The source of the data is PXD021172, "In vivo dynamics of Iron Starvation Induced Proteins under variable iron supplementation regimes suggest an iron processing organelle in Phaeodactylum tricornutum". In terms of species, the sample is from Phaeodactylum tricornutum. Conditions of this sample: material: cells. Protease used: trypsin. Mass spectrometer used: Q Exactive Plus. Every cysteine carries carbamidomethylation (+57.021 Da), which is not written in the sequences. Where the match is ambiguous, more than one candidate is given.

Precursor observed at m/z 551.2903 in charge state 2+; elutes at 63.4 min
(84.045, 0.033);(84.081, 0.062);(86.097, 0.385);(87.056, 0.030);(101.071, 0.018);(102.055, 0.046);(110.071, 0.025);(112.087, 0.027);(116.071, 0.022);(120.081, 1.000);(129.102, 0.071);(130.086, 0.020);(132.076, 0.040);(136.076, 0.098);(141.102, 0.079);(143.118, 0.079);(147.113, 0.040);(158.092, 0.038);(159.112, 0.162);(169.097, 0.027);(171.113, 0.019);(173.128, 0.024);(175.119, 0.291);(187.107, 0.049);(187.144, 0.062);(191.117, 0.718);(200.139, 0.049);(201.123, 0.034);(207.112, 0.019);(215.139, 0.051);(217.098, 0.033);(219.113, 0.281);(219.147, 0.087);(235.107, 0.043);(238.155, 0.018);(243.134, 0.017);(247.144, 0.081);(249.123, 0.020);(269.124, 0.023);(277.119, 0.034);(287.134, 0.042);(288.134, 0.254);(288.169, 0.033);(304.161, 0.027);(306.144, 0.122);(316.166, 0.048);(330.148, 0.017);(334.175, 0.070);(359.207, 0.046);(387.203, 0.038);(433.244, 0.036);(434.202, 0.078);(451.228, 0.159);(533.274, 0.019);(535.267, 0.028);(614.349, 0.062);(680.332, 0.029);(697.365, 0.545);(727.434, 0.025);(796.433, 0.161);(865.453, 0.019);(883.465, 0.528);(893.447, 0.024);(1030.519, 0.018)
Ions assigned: 175.119 y1 | 304.161 y2 | 451.228 y3 | 697.365 y5 | 796.433 y6 | 883.465 y7 | 219.113 b2 | 306.144 b3 | 158.092 y1-NH3 | 287.134 y2-NH3 | 434.202 y3-NH3 | 533.274 y4-NH3 | 680.332 y5-NH3 | 865.453 y7-H2O | 288.134 b3-H2O | 387.203 b4-H2O | 191.117 a2 | 159.112 SV-CO internal | 169.097 SV-H2O internal | 187.107 SV internal | 207.112 FS-CO internal | 217.098 FS-H2O internal | 219.147 VF-CO internal | 235.107 FS internal | 247.144 VF internal | 249.123 FE-CO internal | 277.119 FE internal | 316.166 FSV-H2O internal | 334.175 FSV internal | 433.244 SVFV internal | 84.045 Imm-E-H2O | 102.055 Imm-E | 112.087 Imm-R-NH3 | 120.081 Imm-F
Potential peptides:
  AFSVFVFER (99%)
PTMs: none; Mass error: +0.5 ppm; Backbone bonds with an ion: 6 of 8; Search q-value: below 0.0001; Observed mass: 1100.566 Da; Residues the ladder does not order: A1-F2, F5-V6